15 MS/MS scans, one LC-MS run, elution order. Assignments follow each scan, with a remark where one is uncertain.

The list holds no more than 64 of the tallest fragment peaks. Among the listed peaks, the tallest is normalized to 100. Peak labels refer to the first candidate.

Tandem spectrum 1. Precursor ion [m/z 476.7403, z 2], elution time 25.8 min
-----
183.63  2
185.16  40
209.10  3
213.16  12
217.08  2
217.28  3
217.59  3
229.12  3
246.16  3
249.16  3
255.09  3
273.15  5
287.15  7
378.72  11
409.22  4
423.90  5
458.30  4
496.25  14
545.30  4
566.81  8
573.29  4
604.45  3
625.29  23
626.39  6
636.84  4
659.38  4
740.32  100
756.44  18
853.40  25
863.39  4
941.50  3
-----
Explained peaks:
246.16 → y2
409.22 → y3
496.25 → y4
625.29 → y5
740.32 → y6
853.40 → y7
213.16 → b2
185.16 → a2
229.12 → internal LD
Proposed peptide: VLDESYAR
Confidence: 99%
Formula: C41H65N11O15
Mass error: -0.1 ppm
Cleavages seen: 6 of 7

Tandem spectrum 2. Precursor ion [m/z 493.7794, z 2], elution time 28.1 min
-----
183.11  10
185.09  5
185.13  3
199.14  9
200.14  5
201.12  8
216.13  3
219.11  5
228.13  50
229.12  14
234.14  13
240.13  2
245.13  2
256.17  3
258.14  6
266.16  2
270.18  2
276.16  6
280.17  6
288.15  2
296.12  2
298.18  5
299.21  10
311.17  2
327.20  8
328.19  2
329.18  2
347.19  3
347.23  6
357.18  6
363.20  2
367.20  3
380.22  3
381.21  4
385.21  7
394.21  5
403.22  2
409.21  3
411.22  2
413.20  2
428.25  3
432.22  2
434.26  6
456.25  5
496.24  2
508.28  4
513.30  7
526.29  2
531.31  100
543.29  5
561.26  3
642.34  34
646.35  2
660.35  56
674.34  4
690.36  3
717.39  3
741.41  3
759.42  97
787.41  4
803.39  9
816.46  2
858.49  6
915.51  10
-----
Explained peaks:
234.14 → y2
347.23 → y3
434.26 → y4
531.31 → y5
266.16 → y5 2+
660.35 → y6
759.42 → y7
380.22 → y7 2+
858.49 → y8
915.51 → y9
228.13 → b3
327.20 → b4
216.13 → y2-H2O
513.30 → y5-H2O
642.34 → y6-H2O
741.41 → y7-H2O
200.14 → a3
299.21 → a4
183.11 → internal SI-H2O
185.09 → internal PS
199.14 → internal VV
201.12 → internal SI
229.12 → internal VE
256.17 → internal GVV
280.17 → internal PSI-H2O
288.15 → internal SIS
298.18 → internal PSI
328.19 → internal VVE
385.21 → internal GVVE
413.20 → internal VEPS
Proposed peptide: AGVVEPSISK
Confidence: 99%
Formula: C43H75N11O15
Mass error: -0.2 ppm
Cleavages seen: 8 of 9
Another precursor seems to contribute: AGAPFSPSPR [z=2] - y4 456.25, y5 543.29, y6 690.36, y7 787.41

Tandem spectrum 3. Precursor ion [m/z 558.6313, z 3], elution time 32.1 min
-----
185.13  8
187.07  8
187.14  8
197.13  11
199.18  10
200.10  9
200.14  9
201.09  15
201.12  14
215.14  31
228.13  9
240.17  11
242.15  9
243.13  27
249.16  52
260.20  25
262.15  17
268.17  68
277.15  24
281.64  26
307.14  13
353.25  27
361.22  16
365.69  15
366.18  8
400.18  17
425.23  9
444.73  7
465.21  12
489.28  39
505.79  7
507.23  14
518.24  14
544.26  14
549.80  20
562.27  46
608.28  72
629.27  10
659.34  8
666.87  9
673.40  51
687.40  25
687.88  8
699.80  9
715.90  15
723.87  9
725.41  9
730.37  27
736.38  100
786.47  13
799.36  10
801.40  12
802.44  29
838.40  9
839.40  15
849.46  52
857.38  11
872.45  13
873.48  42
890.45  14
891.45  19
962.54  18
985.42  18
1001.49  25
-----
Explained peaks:
262.15 → y2
361.22 → y3
489.28 → y4
673.40 → y6
802.44 → y7
873.48 → y8
659.34 → b6
730.37 → b7
365.69 → b7 2+
801.40 → b8
872.45 → b9
1001.49 → b10
Proposed peptide: SEKVSQAAAELAQVSR
Confidence: 99%
Formula: C69H120N22O26
Mass error: -1.4 ppm
Cleavages seen: 8 of 15

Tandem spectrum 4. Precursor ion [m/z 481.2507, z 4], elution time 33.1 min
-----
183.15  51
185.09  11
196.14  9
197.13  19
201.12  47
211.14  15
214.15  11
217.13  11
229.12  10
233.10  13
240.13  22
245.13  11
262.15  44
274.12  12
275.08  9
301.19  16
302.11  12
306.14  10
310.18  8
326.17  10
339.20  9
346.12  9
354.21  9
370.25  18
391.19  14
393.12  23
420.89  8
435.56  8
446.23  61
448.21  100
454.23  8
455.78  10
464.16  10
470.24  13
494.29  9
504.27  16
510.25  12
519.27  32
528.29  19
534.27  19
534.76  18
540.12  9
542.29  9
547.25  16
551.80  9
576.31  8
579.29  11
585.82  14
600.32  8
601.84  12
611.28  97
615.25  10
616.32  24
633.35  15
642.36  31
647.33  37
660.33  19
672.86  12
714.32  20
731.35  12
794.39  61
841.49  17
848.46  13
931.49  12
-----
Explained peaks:
262.15 → y2
391.19 → y3
448.21 → y4
611.28 → y5
306.14 → y5 2+
245.13 → y2-NH3
615.25 → b5-H2O
714.32 → b6-H2O
542.29 → b10-H2O 2+
233.10 → a2
339.20 → internal AGLP
370.25 → internal KAGL
Proposed peptide: EMTDRVKAGLPLYGESR
Confidence: 90%
Formula: C82H136N24O27S
Mass error: +0.5 ppm
Cleavages seen: 4 of 16

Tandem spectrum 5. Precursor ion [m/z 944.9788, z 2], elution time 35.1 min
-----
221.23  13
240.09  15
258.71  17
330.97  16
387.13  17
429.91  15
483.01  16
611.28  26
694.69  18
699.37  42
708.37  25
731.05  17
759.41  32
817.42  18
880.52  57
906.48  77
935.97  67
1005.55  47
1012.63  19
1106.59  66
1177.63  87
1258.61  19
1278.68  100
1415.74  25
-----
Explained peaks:
759.41 → y8
906.48 → y9
1005.55 → y10
1106.59 → y11
1177.63 → y12
1278.68 → y13
1415.74 → y14
708.37 → y14 2+
611.28 → b6
1258.61 → b13
699.37 → y14-H2O 2+
935.97 → parent-H2O 2+
Proposed peptide: SSLGEHTATVFGATGQLGR
Confidence: 90%
Formula: C80H129N25O28
Mass error: -0.4 ppm
Cleavages seen: 8 of 18

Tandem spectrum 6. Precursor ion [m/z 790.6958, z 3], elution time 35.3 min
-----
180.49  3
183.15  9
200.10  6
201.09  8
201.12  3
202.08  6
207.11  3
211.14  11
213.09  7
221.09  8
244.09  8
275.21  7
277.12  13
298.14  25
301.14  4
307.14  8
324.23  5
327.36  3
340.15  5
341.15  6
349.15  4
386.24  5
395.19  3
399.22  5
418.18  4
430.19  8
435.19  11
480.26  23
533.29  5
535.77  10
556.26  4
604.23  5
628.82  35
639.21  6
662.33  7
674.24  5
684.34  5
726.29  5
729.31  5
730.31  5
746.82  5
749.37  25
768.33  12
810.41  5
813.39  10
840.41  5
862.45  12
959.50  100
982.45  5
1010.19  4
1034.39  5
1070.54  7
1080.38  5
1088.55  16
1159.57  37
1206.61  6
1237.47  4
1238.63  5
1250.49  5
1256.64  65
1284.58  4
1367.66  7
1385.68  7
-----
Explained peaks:
275.21 → y2
533.29 → y4
749.37 → y6
862.45 → y7
959.50 → y8
480.26 → y8 2+
1088.55 → y9
1256.64 → y11
628.82 → y11 2+
1385.68 → y12
840.41 → y14 2+
604.23 → b6
386.24 → y3-H2O
1070.54 → y9-H2O
535.77 → y9-H2O 2+
1238.63 → y11-H2O
1367.66 → y12-H2O
684.34 → y12-H2O 2+
244.09 → b3-H2O
674.24 → b7-NH3
183.15 → internal PL-CO
201.09 → internal AE
201.12 → internal LS
202.08 → internal SN
211.14 → internal PL
277.12 → internal FE
298.14 → internal EPA
349.15 → internal NSF
395.19 → internal PAEP
556.26 → internal PLSEE
Proposed peptide: SSSNNNSFFEPAEPLSEEEKK
Confidence: 99%
Formula: C101H152N26O40
Mass error: -0.1 ppm
Cleavages seen: 10 of 20

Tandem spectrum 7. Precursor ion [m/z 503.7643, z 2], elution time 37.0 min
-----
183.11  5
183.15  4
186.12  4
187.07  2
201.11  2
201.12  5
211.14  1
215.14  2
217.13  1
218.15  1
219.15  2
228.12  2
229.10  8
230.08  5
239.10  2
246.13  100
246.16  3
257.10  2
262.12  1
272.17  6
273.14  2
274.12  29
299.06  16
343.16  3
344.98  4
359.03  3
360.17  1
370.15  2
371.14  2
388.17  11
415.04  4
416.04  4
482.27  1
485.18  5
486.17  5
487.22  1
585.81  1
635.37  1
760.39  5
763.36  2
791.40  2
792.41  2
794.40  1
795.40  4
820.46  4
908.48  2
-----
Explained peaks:
820.46 → y8
187.07 → b2
763.36 → b8
Proposed peptide: GEGYISVGPK
Confidence: 60%
Close rivals: anything else (40%)

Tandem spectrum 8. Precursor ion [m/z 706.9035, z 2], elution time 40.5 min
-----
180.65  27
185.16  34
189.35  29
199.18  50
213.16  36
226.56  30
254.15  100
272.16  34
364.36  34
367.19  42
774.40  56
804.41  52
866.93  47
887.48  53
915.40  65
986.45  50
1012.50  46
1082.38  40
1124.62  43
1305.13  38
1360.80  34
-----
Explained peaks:
774.40 → y8
887.48 → y9
213.16 → b2
185.16 → a2
Proposed peptide: VLALELGSPEGTVK
Confidence: 60%
Close rivals: anything else (40%)

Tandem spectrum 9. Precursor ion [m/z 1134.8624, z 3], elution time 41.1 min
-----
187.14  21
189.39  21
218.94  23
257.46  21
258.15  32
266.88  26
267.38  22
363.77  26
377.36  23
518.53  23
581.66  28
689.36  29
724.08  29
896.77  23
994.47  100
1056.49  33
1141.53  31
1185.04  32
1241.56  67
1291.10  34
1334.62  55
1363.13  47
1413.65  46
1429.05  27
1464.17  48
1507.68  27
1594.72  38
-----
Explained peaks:
994.47 → y8
1241.56 → y22 2+
1291.10 → y23 2+
1334.62 → y24 2+
1363.13 → y25 2+
1413.65 → y26 2+
1464.17 → y27 2+
1507.68 → y28 2+
1594.72 → y30 2+
187.14 → a2
258.15 → internal SGL
Proposed peptide: ITSSSTTGSVNSGLTNMLNEGIEDGYGQREER
Confidence: 90%
Formula: C137H224N42O57S
Mass error: +0.4 ppm
Cleavages seen: 9 of 31

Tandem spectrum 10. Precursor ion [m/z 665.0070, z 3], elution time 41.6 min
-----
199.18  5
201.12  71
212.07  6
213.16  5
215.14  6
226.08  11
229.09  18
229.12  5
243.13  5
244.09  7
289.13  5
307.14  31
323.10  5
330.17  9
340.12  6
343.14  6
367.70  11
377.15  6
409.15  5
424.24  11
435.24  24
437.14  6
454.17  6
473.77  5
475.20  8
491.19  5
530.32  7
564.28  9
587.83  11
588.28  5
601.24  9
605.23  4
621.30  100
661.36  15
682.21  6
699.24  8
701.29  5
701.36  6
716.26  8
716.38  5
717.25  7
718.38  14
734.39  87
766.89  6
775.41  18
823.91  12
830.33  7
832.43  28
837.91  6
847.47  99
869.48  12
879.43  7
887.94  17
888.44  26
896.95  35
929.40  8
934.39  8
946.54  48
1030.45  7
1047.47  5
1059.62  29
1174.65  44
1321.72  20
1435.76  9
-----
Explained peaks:
307.14 → y2
435.24 → y3
564.28 → y4
621.30 → y5
734.39 → y6
367.70 → y6 2+
847.47 → y7
424.24 → y7 2+
946.54 → y8
473.77 → y8 2+
1059.62 → y9
530.32 → y9 2+
1174.65 → y10
587.83 → y10 2+
1321.72 → y11
661.36 → y11 2+
1435.76 → y12
718.38 → y12 2+
775.41 → y13 2+
832.43 → y14 2+
896.95 → y15 2+
201.12 → b2
330.17 → b3
934.39 → b8
1047.47 → b9
289.13 → y2-H2O
716.38 → y6-H2O
766.89 → y13-NH3 2+
823.91 → y14-NH3 2+
887.94 → y15-H2O 2+
888.44 → y15-NH3 2+
1030.45 → b9-NH3
213.16 → internal LV
215.14 → internal LE-CO
226.08 → internal EN-H2O
229.09 → internal NN
229.12 → internal DL
243.13 → internal LE
244.09 → internal EN
343.14 → internal NNN
377.15 → internal NFD
475.20 → internal GEKC[Carbamidomethyl]
491.19 → internal NNFD
Proposed peptide: SLENNNFDLVILGEKC[Carbamidomethyl]K
Confidence: 99%
Formula: C86H141N23O29S
Mass error: +0.3 ppm
Cleavages seen: 14 of 16

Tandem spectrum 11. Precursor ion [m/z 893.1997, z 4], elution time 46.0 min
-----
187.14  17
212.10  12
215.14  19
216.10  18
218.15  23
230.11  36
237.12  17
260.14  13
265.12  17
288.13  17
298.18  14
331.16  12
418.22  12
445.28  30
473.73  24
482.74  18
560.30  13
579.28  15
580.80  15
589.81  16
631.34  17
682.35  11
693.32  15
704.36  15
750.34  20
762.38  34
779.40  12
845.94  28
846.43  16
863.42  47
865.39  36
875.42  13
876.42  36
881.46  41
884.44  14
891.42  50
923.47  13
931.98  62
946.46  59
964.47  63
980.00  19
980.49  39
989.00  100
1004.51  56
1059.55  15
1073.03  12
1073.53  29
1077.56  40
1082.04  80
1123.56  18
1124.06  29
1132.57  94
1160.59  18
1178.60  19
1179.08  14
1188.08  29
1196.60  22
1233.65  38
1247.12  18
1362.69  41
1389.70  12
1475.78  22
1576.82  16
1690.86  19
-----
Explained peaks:
218.15 → y2
445.28 → y4
560.30 → y5
631.34 → y6
762.38 → y7
891.42 → y8
1004.51 → y9
1233.65 → y11
1362.69 → y12
1475.78 → y13
1576.82 → y14
1690.86 → y15
845.94 → y15 2+
881.46 → y16 2+
931.98 → y17 2+
989.00 → y18 2+
1082.04 → y19 2+
1132.57 → y20 2+
1196.60 → y21 2+
1247.12 → y22 2+
265.12 → b2
579.28 → b5
693.32 → b6
750.34 → b7
863.42 → b8
964.47 → b9
482.74 → b9 2+
1077.56 → b10
1178.60 → b11
589.81 → b11 2+
704.36 → b13 2+
980.49 → b26 3+
923.47 → y17-NH3 2+
980.00 → y18-H2O 2+
1073.03 → y19-H2O 2+
1073.53 → y19-NH3 2+
1123.56 → y20-H2O 2+
1124.06 → y20-NH3 2+
1188.08 → y21-NH3 2+
946.46 → b9-H2O
473.73 → b9-H2O 2+
1059.55 → b10-H2O
1160.59 → b11-H2O
580.80 → b11-H2O 2+
1389.70 → b13-H2O
237.12 → a2
187.14 → internal LT-CO
212.10 → internal TQ-H2O
215.14 → internal LT
216.10 → internal NT
230.11 → internal TQ
260.14 → internal TW-CO
288.13 → internal TW
331.16 → internal TQT
Proposed peptide: YTDKANGLTLTQTWNTANTLETKIEMADNLAK
Confidence: 99%
Formula: C154H249N41O54S
Mass error: -0.6 ppm
Cleavages seen: 25 of 31

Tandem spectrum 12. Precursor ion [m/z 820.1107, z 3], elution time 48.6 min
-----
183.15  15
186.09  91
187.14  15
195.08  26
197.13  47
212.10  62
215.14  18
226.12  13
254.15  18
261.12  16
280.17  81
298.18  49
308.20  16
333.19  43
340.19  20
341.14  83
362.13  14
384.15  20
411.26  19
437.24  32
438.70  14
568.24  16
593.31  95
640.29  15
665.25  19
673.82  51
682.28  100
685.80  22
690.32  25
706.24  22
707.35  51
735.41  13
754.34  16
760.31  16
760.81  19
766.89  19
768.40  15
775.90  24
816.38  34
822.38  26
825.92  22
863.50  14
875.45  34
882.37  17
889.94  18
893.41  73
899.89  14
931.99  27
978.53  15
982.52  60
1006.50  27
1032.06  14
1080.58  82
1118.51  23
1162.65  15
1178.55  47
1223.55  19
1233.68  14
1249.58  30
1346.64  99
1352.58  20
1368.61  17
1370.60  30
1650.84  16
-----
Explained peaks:
735.41 → y7
863.50 → y8
978.53 → y9
1162.65 → y11
1233.68 → y12
768.40 → y15 2+
1650.84 → y16
825.92 → y16 2+
875.45 → y17 2+
931.99 → y18 2+
982.52 → y19 2+
1032.06 → y20 2+
1080.58 → y21 2+
186.09 → b2
280.17 → internal PVT-H2O
298.18 → internal PVT
411.26 → internal IPVT
Proposed peptide: ANIPVTLVDSSQAALDKGLAFAEK
Confidence: 99%
Formula: C109H180N28O36
Mass error: -0.5 ppm
Cleavages seen: 13 of 23

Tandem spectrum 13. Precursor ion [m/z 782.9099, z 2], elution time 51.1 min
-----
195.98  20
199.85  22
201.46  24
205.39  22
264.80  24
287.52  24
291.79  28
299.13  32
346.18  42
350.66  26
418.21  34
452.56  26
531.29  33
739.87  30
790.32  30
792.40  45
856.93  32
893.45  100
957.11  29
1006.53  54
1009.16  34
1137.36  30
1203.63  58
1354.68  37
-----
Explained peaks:
346.18 → y3
792.40 → y7
893.45 → y8
1006.53 → y9
1354.68 → y12
299.13 → internal PSN
Proposed peptide: LPSNFITGFLEGRN
Confidence: 90%
Formula: C71H109N19O21
Mass error: +0.5 ppm
Cleavages seen: 5 of 13

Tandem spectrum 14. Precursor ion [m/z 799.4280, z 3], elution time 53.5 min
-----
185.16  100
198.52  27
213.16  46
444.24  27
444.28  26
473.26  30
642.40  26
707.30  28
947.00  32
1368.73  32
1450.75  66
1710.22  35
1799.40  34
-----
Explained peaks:
1450.75 → y12
947.00 → y16 2+
213.16 → b2
185.16 → a2
Proposed peptide: VIYGASELINATTFIKEELER
Confidence: 60%
Close rivals: anything else (40%)

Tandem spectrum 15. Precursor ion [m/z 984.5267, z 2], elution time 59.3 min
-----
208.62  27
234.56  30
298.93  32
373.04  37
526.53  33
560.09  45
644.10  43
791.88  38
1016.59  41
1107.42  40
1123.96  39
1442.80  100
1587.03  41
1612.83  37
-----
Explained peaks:
1016.59 → y9
1442.80 → y13
Proposed peptide: [Gln->pyro-Glu]-QATLEPETVAAIC[Carbamidomethyl]TVLLR
Confidence: 60%
Close rivals: anything else (40%)

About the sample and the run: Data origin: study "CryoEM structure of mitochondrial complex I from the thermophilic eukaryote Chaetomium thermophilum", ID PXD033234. The sample was prepared from Thermochaetoides thermophila. The sample: material: purified mitochondrial complex I. Cleavage enzyme: trypsin. MS instrument: Orbitrap Fusion Lumos | fragmentation: HCD.